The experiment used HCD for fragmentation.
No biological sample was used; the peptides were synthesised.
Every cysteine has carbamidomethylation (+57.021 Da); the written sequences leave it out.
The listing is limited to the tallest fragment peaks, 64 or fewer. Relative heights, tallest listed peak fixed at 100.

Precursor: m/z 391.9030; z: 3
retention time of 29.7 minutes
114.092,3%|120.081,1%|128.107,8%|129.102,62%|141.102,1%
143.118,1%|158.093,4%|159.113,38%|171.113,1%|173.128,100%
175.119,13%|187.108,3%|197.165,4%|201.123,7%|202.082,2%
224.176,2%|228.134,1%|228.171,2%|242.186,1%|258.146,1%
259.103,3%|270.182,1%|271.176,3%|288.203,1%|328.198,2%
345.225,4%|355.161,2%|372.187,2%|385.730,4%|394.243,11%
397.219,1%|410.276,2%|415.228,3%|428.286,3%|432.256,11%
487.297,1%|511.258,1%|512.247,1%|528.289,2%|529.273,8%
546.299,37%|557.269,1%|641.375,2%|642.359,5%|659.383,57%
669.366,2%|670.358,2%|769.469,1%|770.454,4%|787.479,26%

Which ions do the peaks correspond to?
175.119 y1+; 288.203 y2+; 345.225 y3+; 432.256 y4+; 546.299 y5+; 659.383 y6+; 787.479 y7+; 394.243 y7++; 487.297 y9++; 201.123 b2+; 158.093 y1-NH3+; 271.176 y2-NH3+; 328.198 y3-NH3+; 415.228 y4-NH3+; 528.289 y5-H2O+; 529.273 y5-NH3+; 641.375 y6-H2O+; 642.359 y6-NH3+; 769.469 y7-H2O+; 770.454 y7-NH3+; 385.730 y7-NH3++; 173.128 a2+; 143.118 int(GL-CO); 159.113 int(SV-CO); 171.113 int(GL); 187.108 int(SV); 202.082 int(NS); 228.134 int(LN); 228.171 int(VK); 242.186 int(KL); 258.146 int(SGL); 259.103 int(NSG); 372.187 int(LNSG); 428.286 int(LSVK)

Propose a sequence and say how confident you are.
SLSVKLNSGLR
Conf.: near certain
Not ruled out: -

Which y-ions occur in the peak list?
y1, y2, y3, y4, y5, y6, y7 and y9.

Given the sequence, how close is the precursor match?
Referenced to the computed m/z of 391.9032, the error is -0.5 ppm.